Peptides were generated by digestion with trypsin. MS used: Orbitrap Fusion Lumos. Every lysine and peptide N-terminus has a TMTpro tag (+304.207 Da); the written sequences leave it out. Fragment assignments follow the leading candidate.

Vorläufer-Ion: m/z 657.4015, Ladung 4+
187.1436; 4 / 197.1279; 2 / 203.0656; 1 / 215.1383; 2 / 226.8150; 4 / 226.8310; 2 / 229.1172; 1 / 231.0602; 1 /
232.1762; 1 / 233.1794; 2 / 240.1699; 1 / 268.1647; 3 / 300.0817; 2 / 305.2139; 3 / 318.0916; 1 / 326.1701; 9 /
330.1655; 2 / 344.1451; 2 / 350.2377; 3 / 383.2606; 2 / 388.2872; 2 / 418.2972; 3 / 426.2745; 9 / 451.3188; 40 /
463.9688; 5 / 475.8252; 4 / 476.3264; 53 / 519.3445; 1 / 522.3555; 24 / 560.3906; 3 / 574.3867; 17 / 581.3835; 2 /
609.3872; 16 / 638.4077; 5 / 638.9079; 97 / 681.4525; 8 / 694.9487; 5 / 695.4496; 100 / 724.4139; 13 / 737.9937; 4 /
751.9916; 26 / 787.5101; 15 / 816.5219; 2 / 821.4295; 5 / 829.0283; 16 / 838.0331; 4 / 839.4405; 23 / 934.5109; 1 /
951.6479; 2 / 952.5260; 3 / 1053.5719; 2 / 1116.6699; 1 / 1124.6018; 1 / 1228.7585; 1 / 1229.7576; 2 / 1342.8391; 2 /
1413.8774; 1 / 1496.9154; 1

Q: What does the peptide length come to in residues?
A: 16 residues in total.

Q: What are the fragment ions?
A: {"y1 +K": 451.3188, "y2 +A": 522.3555, "y3 +S": 609.3872, "y4 +D": 724.4139, "y5 +D": 839.4405, "y6 +L": 952.5260, "y7 +T": 1053.5719, "y8 +A": 1124.6018, "b1 +L": 418.2972, "b2 +T": 519.3445, "b3 +K": 951.6479, "b3²⁺": 476.3264, "b5²⁺ +PV": 574.3867, "b6²⁺ +E": 638.9079, "b7²⁺ +L": 695.4496, "b8²⁺ +I": 751.9916, "b9²⁺ +A": 787.5101, "b10²⁺ +T": 838.0331, "y5-H2O": 821.4295, "y6-H2O": 934.5109, "b10-H2O²⁺": 829.0283, "TL-CO internal": 187.1436, "PV internal": 197.1279, "DS internal": 203.0656, "TL internal": 215.1383, "VE internal": 229.1172, "DD internal": 231.0602, "DDS-H2O internal": 300.0817, "DDS internal": 318.0916, "PVE internal": 326.1701, "TLD internal": 330.1655, "LDD internal": 344.1451, "tag ion": 305.2139}

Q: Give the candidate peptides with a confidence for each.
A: LTKPVELIATLDDSAK [confident, 99%]

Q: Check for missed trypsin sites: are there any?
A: No missed sites.

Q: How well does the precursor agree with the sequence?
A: By calculation the m/z is 657.4016, which means an error of -0.2 ppm.